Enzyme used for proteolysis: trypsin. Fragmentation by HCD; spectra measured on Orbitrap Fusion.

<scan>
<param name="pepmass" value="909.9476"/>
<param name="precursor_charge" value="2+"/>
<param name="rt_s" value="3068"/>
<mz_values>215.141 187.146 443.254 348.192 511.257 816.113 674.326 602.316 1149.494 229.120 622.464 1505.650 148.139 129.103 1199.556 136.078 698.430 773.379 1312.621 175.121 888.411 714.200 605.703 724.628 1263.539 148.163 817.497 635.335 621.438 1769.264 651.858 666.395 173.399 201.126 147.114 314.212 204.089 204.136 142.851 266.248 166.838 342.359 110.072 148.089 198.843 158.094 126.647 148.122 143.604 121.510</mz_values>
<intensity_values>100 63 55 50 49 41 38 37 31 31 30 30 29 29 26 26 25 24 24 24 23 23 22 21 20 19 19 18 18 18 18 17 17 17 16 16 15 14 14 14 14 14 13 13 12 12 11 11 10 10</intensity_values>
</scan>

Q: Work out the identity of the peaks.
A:
- 147.114: y1
- 204.136: y2
- 348.192: y4
- 511.257: y5
- 674.326: y6
- 773.379: y7
- 888.411: y8
- 1149.494: y10
- 1263.539: y11
- 1505.650: y13
- 215.141: b2
- 314.212: b3
- 443.254: b4
- 129.103: y1-H2O
- 1312.621: y12-CH4SO
- 187.146: a2
- 201.126: internal VE-CO
- 229.120: internal VE
- 136.078: immonium Y

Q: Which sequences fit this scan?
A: TLVEINNM[Oxidation]DVYYGSGK (secure, 99%)

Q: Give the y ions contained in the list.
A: y1, y2, y4, y5, y6, y7, y8, y10, y11 and y13.

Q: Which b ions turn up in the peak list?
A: b2, b3 and b4.

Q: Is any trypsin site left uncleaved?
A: None present.

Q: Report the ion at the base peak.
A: Identity of m/z 215.141: b2 - the first 2 residues (TL), charge 1+.